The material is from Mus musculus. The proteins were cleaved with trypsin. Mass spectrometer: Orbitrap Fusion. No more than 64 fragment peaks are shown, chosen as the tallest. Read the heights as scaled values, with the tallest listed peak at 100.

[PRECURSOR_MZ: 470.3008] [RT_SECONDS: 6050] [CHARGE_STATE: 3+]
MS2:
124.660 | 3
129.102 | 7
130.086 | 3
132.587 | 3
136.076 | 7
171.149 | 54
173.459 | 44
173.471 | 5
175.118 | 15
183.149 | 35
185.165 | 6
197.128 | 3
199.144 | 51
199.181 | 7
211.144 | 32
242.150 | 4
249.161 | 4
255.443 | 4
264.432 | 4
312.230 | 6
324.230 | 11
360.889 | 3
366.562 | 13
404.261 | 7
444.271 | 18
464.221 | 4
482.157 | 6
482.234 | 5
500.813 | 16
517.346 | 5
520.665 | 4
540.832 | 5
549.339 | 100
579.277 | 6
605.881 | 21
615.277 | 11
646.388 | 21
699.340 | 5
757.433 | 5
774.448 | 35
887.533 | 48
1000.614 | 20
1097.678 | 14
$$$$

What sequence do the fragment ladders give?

The neutral mass is 1407.881 Da for the 3+ precursor at m/z 470.3008.

y ions, from the C-terminus, starting at water plus a proton (19.018):
y1 175.118: +156.100 = R
y3 404.261: +229.143 = a gap consistent with K + T
y4 517.346: +113.085 = L/I
y5 646.388: +129.042 = E
y6 774.448: +128.060 = Q
y7 887.533: +113.085 = L/I
y8 1000.614: +113.081 = L/I
y9 1097.678: +97.064 = P
Gap from the last y ion to MH+: 311.21 = an open gap

Series: b; read from: N-terminus; start: a proton (1.007):
b2 199.144: +198.137 = a mass that would fit V + V
b3 312.230: +113.086 = L/I

The steps fix [198.137]LPLLQEL[229.143]R, where a mass stands for residues that they leave open. I and L are not distinguished.

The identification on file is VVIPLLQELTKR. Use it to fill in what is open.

198.137 = VV (calculated 198.137)
229.143 = TK (calculated 229.143)
Total: 1407.881 Da calculated, 1407.881 Da from the precursor.

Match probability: 0.99
Assigned peaks:
549.339 → y9(2+)
171.149 → a2
199.144 → b2
887.533 → y7
774.448 → y6
183.149 → int IP-CO
211.144 → int IP
646.388 → y5
605.881 → y10(2+)
1000.614 → y8
444.271 → y7(2+)
500.813 → y8(2+)
175.118 → y1
1097.678 → y9
366.562 → y9(3+)
324.230 → int IPL
404.261 → y3
312.230 → b3
517.346 → y4
540.832 → y9-NH3(2+)
242.150 → int LQ